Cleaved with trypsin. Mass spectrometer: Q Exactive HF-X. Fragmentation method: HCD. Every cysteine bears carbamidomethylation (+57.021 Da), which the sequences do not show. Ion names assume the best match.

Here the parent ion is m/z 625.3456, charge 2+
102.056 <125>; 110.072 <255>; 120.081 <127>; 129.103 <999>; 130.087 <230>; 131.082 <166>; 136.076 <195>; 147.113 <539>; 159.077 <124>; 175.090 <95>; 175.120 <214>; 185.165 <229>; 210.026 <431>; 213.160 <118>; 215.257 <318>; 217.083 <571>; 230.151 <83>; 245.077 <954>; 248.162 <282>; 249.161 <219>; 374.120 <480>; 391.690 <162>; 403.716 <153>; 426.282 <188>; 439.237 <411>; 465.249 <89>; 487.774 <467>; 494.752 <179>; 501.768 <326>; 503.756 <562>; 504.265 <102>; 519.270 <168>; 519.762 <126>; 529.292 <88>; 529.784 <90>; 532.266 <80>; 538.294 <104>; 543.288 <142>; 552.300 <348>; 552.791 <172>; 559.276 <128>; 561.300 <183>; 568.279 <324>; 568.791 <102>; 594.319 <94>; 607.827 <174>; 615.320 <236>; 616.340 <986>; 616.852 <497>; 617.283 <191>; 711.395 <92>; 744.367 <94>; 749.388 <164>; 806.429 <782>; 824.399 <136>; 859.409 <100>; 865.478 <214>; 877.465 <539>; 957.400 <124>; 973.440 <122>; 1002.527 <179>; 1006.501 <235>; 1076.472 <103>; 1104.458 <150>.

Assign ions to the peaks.
147.113 = y1+ +K; 248.162 = y2+ +T; 824.399 = y8+; 519.270 = y10++ +GR; 213.160 = b2+ +LV; 426.282 = b4+ +GR; 711.395 = b7+ +PMG; 865.478 = b9+ +PG; 1002.527 = b10+ +H; 501.768 = b10++; 552.300 = b11++ +T; 129.103 = y1-H2O+; 130.087 = y1-NH3+; 230.151 = y2-H2O+; 543.288 = b11-H2O++; 185.165 = a2+; 616.340 = precursor-H2O++; 110.072 = imm H

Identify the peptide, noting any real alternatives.
LVGRPMGPGHTK, probability 99%

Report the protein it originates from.
Chloroplast 50S ribosomal protein L15 (PRP, D7FKW4), residues 128 to 139.

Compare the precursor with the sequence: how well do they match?
The theoretical value, m/z 625.3453, yields a relative error of +0.4 ppm.

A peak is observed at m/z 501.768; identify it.
m/z 501.768 represents b10++, namely the first 10 residues (LVGRPMGPGH), charge 2+.

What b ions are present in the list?
b2, b4, b7, b9, b10 and b11.